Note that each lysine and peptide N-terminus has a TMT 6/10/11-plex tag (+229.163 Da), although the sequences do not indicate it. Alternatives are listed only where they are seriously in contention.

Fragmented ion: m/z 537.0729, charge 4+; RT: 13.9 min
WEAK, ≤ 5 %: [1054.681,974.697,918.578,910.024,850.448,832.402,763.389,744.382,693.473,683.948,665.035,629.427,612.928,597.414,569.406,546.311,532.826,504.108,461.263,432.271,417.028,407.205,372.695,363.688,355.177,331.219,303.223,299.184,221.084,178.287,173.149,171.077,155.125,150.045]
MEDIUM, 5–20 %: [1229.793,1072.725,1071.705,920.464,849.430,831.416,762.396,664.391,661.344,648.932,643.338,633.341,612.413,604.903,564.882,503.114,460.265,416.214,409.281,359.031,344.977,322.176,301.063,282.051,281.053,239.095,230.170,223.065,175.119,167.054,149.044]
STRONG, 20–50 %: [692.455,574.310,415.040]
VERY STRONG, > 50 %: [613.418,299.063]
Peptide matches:
#1 TENSTSAPAAKPKR	99%
Modified residues: only the fixed ones | Chemical formula: C84[13C]12H164N23[15N]3O28 | Error: +4.8 ppm | Matched intensity: 39% | Bond coverage: 10 of 13 | Protein: Histone H1.0 (H1-0, P07305) | Position in protein: 2-15 | Species: Homo sapiens | Order not fixed by the main ion series: A9-K11, P12-K13
Peak labels: y1 = 175.119, a1 = 303.223, b1 = 331.219, y7+++ = 409.281, a2 = 432.271, b2 = 460.265, precursor-NH3++++ = 532.826, a3 = 546.311, y6++ = 564.882, b3 = 574.310, y7-NH3++ = 604.903, y3-NH3 = 612.413, y7++ = 613.418, y3 = 629.427, b4-H2O = 643.338, y8++ = 648.932, b4 = 661.344, y9-NH3++ = 683.948, y9++ = 692.455, b5-H2O = 744.382, b5 = 762.396, b6-H2O = 831.416, b6-NH3 = 832.402, b6 = 849.430, b7 = 920.464

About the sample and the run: The study covers Homo sapiens and Rattus norvegicus. The protease here was Arg-C. Spectra were acquired by HCD fragmentation; the instrument was Orbitrap Fusion Lumos.